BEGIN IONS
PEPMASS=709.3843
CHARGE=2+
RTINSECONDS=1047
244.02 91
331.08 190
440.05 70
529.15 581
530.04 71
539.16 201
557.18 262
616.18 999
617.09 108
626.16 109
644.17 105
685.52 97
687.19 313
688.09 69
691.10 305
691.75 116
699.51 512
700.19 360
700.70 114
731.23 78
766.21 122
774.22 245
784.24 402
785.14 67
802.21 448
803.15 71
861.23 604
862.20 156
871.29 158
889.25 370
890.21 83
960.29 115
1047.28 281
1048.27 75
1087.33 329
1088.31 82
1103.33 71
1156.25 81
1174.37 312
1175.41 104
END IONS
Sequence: AVLSASASSNQARR
Estimated probability: 0.90
Theoretical neutral mass: 1416.7433 Da
Bonds covered: 5 of 13
From protein: Isoform 9 of Advanced glycosylation end product-specific receptor (AGER, Q15109-9)
Location: 296-309
Taxon: Homo sapiens
Precursor neutral mass: 1416.754 Da
Ion assignments:
| m/z | ion |
|---|---|
| 529.15 | b6 |
| 889.25 | y8 |
| 700.19 | prec-H2O++ |
| 1087.33 | b12 |
| 687.19 | b8 |
| 1047.28 | y10 |
| 774.22 | b9 |
| 331.08 | y2 |
| 871.29 | b10-NH3 or y8-H2O |
| 626.16 | y5-H2O |
| 644.17 | y5 |
| 890.21 | y8 isotope |
| 1088.31 | b12 isotope |
| 731.23 | y6 |
| 1048.27 | y10 isotope |
| 688.09 | b8 isotope |

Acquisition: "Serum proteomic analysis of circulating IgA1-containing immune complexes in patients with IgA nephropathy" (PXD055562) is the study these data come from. Sample source (organism): Homo sapiens. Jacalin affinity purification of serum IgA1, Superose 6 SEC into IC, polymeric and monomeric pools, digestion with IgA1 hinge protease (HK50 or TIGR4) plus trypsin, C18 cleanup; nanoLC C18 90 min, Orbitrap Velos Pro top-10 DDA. Protein digestion was performed with trypsin. Mass spectrometer used: LTQ Orbitrap Velos. Low-resolution MS/MS; allow 0.5 m/z on fragment masses.